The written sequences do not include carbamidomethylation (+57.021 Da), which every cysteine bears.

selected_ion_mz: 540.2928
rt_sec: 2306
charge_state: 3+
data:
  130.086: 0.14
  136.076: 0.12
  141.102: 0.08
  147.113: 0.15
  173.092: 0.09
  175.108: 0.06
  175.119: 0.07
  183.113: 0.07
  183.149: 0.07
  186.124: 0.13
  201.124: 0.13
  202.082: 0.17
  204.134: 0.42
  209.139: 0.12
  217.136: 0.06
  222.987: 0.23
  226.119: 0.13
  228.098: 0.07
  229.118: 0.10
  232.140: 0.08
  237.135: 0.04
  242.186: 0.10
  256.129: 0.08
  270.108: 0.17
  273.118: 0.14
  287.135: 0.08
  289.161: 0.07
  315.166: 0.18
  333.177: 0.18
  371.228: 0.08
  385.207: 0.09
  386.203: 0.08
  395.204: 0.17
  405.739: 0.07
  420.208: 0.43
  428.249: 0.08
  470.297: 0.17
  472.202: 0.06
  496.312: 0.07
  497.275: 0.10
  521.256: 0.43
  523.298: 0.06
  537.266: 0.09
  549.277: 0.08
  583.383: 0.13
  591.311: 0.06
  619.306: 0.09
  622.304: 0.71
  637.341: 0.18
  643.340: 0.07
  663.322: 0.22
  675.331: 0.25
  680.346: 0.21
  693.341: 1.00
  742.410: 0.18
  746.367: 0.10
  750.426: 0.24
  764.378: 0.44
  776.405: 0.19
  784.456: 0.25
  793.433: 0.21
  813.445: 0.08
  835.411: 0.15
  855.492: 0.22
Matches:
- LKEVISNAAATTSEGK, 0.99
Error: -0.5 ppm
From protein: Methylthioribose-1-phosphate isomerase (KK1_034834, A0A151RME1)
Organism: Cajanus cajan
Precursor neutral mass: 1617.857 Da
Order not shown by the fragments: L1-K2, S6-N7
Annotation: {"693.341": "y7", "622.304": "y6", "764.378": "y8", "420.208": "y4", "521.256": "y5", "204.134": "y2", "784.456": "b7", "675.331": "y7-H2O", "855.492": "b8", "680.346": "y14-H2O^2", "315.166": "y3-H2O", "333.177": "y3", "470.297": "b4", "202.082": "internal SN", "147.113": "y1", "835.411": "y9", "273.118": "internal SNA", "130.086": "y1-NH3", "186.124": "y2-H2O", "201.124": "internal IS", "583.383": "b5", "746.367": "y8-H2O", "229.118": "internal EV", "242.186": "b2", "173.092": "internal AT", "428.249": "b8^2", "386.203": "internal ISNA", "371.228": "b3", "183.113": "internal IS-H2O"}

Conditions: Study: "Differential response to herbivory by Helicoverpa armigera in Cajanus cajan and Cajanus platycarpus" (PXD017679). The origin of the sample is Cajanus cajan. Experimental condition: material: leaf. Proteolysis: trypsin. Source instrument: Q Exactive HF.